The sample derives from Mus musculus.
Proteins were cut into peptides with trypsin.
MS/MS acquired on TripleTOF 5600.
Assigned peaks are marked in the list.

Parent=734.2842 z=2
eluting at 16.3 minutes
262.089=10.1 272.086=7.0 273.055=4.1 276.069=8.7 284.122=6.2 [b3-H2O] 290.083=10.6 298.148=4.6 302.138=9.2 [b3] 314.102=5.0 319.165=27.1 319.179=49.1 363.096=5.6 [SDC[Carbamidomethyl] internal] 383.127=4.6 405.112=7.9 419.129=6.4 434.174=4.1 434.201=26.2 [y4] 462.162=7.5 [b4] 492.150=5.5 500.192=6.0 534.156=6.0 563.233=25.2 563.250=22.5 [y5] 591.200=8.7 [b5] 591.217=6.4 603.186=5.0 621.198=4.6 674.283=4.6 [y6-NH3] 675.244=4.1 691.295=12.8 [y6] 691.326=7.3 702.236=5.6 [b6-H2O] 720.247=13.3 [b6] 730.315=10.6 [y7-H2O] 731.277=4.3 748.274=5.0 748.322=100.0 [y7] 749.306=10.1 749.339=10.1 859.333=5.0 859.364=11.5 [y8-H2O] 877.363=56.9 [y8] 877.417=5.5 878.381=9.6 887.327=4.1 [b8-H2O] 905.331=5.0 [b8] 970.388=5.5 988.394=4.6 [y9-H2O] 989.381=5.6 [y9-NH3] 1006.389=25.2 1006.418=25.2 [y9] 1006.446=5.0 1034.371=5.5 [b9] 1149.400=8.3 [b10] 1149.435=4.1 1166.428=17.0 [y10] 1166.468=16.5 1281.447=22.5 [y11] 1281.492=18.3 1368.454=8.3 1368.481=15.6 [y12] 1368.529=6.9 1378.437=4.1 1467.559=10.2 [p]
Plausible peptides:
- VSDC[Carbamidomethyl]EEGQEDGSR, probability 0.99
PTMs: carbamidomethylation on C4; Bond coverage: 10 of 12; From protein: Gene model 561, (NCBI) (Smim26, Q3V460); Taxon: Mus musculus; Measured neutral mass: 1466.554 Da; Residues whose order the peaks leave open: G11-R13